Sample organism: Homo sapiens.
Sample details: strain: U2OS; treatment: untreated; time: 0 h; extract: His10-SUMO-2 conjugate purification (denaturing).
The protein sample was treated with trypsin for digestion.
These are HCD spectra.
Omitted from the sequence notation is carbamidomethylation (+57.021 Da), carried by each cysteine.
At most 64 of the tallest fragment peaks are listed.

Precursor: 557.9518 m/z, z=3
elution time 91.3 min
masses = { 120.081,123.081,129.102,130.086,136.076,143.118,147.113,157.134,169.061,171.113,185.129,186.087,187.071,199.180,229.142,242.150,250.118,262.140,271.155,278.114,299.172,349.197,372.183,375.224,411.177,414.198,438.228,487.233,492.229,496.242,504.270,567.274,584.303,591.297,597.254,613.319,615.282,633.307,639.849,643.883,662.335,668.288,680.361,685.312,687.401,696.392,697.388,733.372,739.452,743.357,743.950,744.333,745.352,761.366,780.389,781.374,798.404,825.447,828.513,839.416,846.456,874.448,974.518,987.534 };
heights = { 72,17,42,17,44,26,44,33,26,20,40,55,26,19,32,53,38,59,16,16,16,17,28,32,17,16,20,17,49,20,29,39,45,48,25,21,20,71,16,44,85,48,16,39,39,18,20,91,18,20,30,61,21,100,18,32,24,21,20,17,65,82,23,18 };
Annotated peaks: [(147.11, "y1"), (262.14, "y2"), (375.22, "y3"), (504.27, "y4"), (633.31, "y5"), (761.37, "y6"), (874.45, "y7"), (987.53, "y8"), (186.09, "b2"), (685.31, "b7"), (798.40, "b8"), (129.10, "y1-H2O"), (130.09, "y1-NH3"), (487.23, "y4-NH3"), (743.36, "y6-H2O"), (744.33, "y6-NH3"), (372.18, "y6-H2O(2+)"), (169.06, "b2-NH3"), (597.25, "b6-NH3"), (668.29, "b7-NH3"), (780.39, "b8-H2O"), (781.37, "b8-NH3"), (242.15, "internal GLA")]
Proposed sequence: ANEEGLALLQEEIDK, almost certain
Mods: none
Molecular formula: C71H118N18O28
Monoisotopic mass: 1670.8363 Da
Mass error: -1.6 ppm
Share of listed intensity explained: 42%
Backbone bonds with an ion: 9 of 14
Protein match: Centromere protein Q (CENPQ, Q7L2Z9)
Organism: Homo sapiens
Residues the ladder does not order: A1-N2, E3-A7
Likely also present: VADNLAIQLAAVTEDK [z=3] - b2 171.11, y4 492.23, b6 584.30, y5 591.30, y6 662.34, b7 697.39, y7 733.37, b8 825.45, y8 846.46, y9 974.52